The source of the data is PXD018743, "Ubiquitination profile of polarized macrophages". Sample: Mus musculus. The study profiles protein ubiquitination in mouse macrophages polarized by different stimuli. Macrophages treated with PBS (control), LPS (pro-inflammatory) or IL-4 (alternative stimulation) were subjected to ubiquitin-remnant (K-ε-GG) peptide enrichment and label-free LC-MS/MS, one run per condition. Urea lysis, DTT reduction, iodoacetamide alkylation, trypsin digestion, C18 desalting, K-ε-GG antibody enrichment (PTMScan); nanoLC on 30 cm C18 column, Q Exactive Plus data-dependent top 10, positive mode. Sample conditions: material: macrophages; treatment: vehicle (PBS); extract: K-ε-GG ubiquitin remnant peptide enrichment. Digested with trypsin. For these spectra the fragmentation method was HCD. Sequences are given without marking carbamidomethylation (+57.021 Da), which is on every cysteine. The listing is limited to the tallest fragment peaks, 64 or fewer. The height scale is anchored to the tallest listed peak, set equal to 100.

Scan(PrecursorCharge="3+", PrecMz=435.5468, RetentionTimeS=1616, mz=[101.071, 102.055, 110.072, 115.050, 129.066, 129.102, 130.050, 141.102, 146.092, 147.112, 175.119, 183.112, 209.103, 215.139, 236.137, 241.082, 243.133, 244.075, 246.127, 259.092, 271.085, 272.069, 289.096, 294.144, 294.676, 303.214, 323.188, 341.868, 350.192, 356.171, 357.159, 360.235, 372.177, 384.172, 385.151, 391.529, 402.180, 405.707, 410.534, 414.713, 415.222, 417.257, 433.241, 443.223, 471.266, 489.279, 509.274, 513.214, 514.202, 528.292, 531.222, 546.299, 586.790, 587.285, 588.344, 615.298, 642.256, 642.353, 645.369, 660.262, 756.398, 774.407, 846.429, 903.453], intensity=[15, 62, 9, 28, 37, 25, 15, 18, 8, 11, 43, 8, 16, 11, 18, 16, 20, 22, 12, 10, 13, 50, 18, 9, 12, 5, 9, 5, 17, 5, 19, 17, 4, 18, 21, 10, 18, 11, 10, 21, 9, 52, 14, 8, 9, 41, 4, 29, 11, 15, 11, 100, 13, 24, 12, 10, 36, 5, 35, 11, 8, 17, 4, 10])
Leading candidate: QCIEEVEK(gg)R (prob. 99%)
Modified residues: a diglycine remnant of ubiquitin on K8
Theoretical neutral mass: 1303.6190 Da
Error: -0.4 ppm
Explained intensity: 57%
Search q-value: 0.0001
From protein: Active breakpoint cluster region-related protein (Abr, Q5SSL4)
Location: 666-674
Residues whose order the peaks leave open: Q1-C2
Marked peaks: 101.07 is a1, 102.06 is immonium E, 175.12 is y1, 215.14 is int. IE-CO, 241.08 is int. EE-H2O, 243.13 is int. IE, 259.09 is int. EE, 271.09 is b2-H2O, 272.07 is b2-NH3, 289.10 is b2, 323.19 is y4^2, 372.18 is int. IEE, 384.17 is b3-H2O, 385.15 is b3-NH3, 402.18 is b3, 417.26 is y2, 443.22 is y6-H2O^2, 513.21 is b4-H2O, 514.20 is b4-NH3, 528.29 is y3-H2O, 531.22 is b4, 546.30 is y3, 642.26 is b5-H2O, 645.37 is y4, 660.26 is b5, 756.40 is y5-H2O, 774.41 is y5, 903.45 is y6